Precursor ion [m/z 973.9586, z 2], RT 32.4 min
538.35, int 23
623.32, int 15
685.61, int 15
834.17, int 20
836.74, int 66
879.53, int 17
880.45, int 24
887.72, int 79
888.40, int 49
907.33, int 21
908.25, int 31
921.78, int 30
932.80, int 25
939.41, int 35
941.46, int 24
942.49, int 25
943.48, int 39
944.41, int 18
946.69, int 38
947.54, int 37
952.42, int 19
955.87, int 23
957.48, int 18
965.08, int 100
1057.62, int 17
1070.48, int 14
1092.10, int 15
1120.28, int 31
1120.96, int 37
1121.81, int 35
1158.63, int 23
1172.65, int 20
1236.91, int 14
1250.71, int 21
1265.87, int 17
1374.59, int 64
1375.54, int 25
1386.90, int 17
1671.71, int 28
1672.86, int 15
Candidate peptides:
1) QM(ox)PTVSDDGLTYSFELK: 0.90
Mods: oxidation on M2; Chemical formula: C85H131N19O31S; Precursor error: +2.4 ppm; Cleavages seen: 6 of 16; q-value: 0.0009
Fragment annotation: 623.32 is y5; 887.72 is y7 +TY; 1057.62 is y9 +GL; 1172.65 is y10 +D; 1374.59 is y12 +SD; 1671.71 is y15 +PTV; 836.74 is y15++; 965.08 is parent-H2O++; 1375.54 is y12 isotope; 1672.86 is y15 isotope

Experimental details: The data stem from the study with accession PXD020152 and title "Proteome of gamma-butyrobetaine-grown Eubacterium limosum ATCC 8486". The sample is from Eubacterium limosum. Sample conditions: strain: ATCC 8486; genome: CP019962.1; material: cells; treatment: gamma-butyrobetaine as growth substrate; dose: 50 mM; medium: defined anaerobic low salt medium. The digesting enzyme was trypsin. The data come from Orbitrap Fusion. Fragment tolerance: 0.5 m/z.